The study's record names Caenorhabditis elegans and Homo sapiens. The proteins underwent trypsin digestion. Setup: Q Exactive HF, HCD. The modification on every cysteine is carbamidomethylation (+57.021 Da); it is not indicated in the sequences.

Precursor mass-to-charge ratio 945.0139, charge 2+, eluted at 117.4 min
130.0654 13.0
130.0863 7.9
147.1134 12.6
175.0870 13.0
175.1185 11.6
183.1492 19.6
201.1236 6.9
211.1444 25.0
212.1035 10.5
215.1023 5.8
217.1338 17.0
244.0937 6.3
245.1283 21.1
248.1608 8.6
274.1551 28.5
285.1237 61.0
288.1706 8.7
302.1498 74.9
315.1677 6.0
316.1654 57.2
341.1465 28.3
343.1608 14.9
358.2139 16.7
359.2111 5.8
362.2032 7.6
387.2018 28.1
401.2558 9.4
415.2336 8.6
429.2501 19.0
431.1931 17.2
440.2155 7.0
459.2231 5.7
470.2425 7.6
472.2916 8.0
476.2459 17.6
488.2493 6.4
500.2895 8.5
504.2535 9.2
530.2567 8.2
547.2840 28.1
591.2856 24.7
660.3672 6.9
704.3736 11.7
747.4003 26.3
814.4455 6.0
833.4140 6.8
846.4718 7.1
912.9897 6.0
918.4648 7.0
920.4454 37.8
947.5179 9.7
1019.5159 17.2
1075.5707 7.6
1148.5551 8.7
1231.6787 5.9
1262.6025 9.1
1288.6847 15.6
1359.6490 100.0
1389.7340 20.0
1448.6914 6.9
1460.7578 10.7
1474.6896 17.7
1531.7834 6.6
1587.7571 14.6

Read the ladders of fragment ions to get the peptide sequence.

Converting the precursor at m/z 945.0139 (2+) to neutral mass gives 1888.013 Da.

y series, read from the C-terminus, starting from water plus a proton (19.018):
y1 147.1134: +128.0956 = K
y2 248.1608: +101.0474 = T
y3 362.2032: +114.0424 = N
y4 476.2459: +114.0427 = N
y5 547.2840: +71.0381 = A
y6 660.3672: +113.0832 = L/I
y7 747.4003: +87.0331 = S
y8 846.4718: +99.0715 = V
y9 947.5179: +101.0461 = T
y10 1075.5707: +128.0528 = Q
y(n) 1231.6787: +156.1080 = a gap that fits R, or G + V (order open)
y(n) 1288.6847: +57.0060 = G
y(n) 1389.7340: +101.0493 = T
y(n) 1460.7578: +71.0238 = A
Last y -> MH+ (whole peptide): 428.26 = a stretch of undetermined residues

b series (read from the N-terminus; start 1.007, a proton):
b2 211.1444: +210.1371 = a gap that fits L/I + P (order open)
b3 358.2139: +147.0695 = F
b4 429.2501: +71.0362 = A
b5 500.2895: +71.0394 = A
b(n) 814.4455: +314.1560 = a gap that fits K + W, or Q + W (order open)

The steps fix <gap 210.1371>FAATG<gap 156.1080>QTVSLANNTK, where a mass stands for residues that they leave open. Leu and Ile weigh the same, so both are written L.

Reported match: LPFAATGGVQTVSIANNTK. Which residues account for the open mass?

- LP: calculated 210.137, observed 210.1371
- GV: calculated 156.090, observed 156.1080
Whole peptide: calculated 1888.005 Da, measured 1888.013.

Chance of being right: 0.99
Fragment ions: 316.1654 (internal-PFA) | 547.2840 (y5) | 387.2018 (internal-PFAA) | 747.4003 (y7) | 211.1444 (b2) | 1389.7340 (y14) | 183.1492 (a2) | 429.2501 (b4) | 476.2459 (y4) | 358.2139 (b3) | 1288.6847 (y13) | 147.1134 (y1) | 1460.7578 (y15) | 947.5179 (y9) | 401.2558 (a4) | 248.1608 (y2) | 500.2895 (b5) | 530.2567 (y5-NH3) | 472.2916 (a5) | 130.0863 (y1-NH3) | 362.2032 (y3) | 1075.5707 (y10) | 846.4718 (y8) | 660.3672 (y6) | 488.2493 (internal-PFAAT) | 315.1677 (internal-TGGV) | 814.4455 (b9) | 1231.6787 (y12) | 459.2231 (y4-NH3)